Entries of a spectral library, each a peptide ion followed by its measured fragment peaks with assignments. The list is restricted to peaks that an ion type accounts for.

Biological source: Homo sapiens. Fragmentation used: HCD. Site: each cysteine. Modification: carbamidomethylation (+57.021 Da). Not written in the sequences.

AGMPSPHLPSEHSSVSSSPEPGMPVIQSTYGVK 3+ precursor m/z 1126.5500
1863.916; 0.058 "y18+"
1776.868; 0.149 "y17+"
1775.807; 0.159 "b18+"
1689.838; 0.143 "y16+"
1602.828; 0.531 "y15+"
1584.805; 0.053 "y15-H2O+"
1559.767; 0.054 "y30++"
1376.736; 0.796 "y13+"
1294.143; 0.119 "y25++"
1279.696; 0.044 "y12+"
1241.589; 0.060 "b12+"
1222.665; 0.044 "y11+"
1144.019; 0.251 "b23++"
1120.869; 0.048 "prec-NH3+++"
1104.524; 0.125 "b11+"
1091.622; 1.000 "y10+"
1078.505; 0.052 "b22++"
1001.465; 0.615 "b20++"
992.452; 0.045 "b20-H2O++"
895.500; 0.045 "y8+"
888.412; 0.297 "b18++"
879.408; 0.321 "b18-H2O++"
845.425; 0.046 "y16++"
835.892; 0.136 "b17-H2O++"
801.904; 0.258 "y15++"
801.383; 0.163 "b16++"
792.380; 0.269 "b16-H2O++"
791.398; 0.376 "b8+"
782.410; 0.142 "y7+"
763.397; 0.130 "a8+"
757.862; 0.233 "b15++"
748.860; 0.249 "b15-H2O++"
708.328; 0.146 "b14++"
699.324; 0.221 "b14-H2O++"
688.873; 0.558 "y13++"
664.812; 0.109 "b13++"
654.344; 0.128 "y6+"
621.291; 0.055 "b12++"
546.318; 0.127 "y10++"
286.124; 0.058 "int(GMP)"
227.105; 0.056 "int(PE)"
155.083; 0.049 "int(PG)"
Probability correct: 99%